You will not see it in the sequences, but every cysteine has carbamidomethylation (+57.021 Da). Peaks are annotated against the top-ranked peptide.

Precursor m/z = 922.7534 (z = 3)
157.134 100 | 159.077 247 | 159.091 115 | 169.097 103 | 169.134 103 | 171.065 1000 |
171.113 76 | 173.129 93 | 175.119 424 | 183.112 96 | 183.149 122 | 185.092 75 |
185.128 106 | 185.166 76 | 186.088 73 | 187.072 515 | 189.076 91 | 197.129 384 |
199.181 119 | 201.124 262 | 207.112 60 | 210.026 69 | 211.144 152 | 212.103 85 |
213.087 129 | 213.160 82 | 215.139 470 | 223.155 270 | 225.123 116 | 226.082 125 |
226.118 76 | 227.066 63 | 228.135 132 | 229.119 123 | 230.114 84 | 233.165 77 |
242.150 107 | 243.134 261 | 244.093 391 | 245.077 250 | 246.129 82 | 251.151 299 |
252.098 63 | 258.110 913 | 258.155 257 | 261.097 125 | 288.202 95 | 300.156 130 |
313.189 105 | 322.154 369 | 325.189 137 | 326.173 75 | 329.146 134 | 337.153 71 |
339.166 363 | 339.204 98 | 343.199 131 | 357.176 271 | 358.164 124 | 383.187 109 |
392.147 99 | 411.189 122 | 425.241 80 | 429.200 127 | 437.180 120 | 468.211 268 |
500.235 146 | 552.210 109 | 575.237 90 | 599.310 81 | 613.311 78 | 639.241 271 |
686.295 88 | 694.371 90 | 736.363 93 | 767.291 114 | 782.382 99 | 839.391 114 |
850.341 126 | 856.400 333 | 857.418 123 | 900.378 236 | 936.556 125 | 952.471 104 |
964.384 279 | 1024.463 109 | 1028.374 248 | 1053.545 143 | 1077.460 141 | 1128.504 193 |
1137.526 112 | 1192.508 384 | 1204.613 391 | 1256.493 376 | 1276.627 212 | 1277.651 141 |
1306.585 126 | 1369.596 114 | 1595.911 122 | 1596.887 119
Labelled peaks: 175.119 y1, 322.154 y2, 437.180 y3, 552.210 y4, 639.241 y5, 767.291 y6, 1028.374 y8, 1256.493 y10, 1369.596 y11, 243.134 b2, 357.176 b3, 599.310 b5, 856.400 b8, 258.155 y2-64, 850.341 y7-64, 964.384 y8-64, 1077.460 y9-64, 225.123 b2-18, 339.166 b3-18, 468.211 b4-18, 839.391 b8-17, 952.471 b9-17, 215.139 a2, 258.110 internal DAA, 300.156 internal LDA, 358.164 internal ELD, 429.200 internal ELDA
Likeliest peptide: ELNELDAAIEDALIDLNM[Oxidation]QSDDM[Oxidation]R
Posterior probability: 99%
Modified residues: oxidation on M18 and oxidation on M23
Elemental formula: C112H184N30O47S2
Calculated monoisotopic mass: 2765.2372 Da
Precursor error: +0.4 ppm
Explained intensity: 37%
Observed mass: 2765.238 Da
Residues whose order the peaks leave open: E1-L2, E4-L5, D6-A8, I9-L13, D15-L16, N17-M18

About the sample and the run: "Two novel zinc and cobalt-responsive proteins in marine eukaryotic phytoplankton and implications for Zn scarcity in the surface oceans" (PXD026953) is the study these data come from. Log-phase biomass pooled from duplicate cultures; SDS/HEPES lysis, DTT/iodoacetamide, magnetic bead (SP3-like) cleanup, overnight trypsin digestion; reverse-phase LC-MS/MS on a Q Exactive, technical triplicate injections, spectral counting. Conditions of this sample: organism: Thalassiosira pseudonana; strain: CCMP1335; material: whole cells; treatment: cobalt added (no zinc); time: log phase; medium: EDTA-buffered trace metal seawater medium. The proteins underwent trypsin digestion. Recorded on Q Exactive.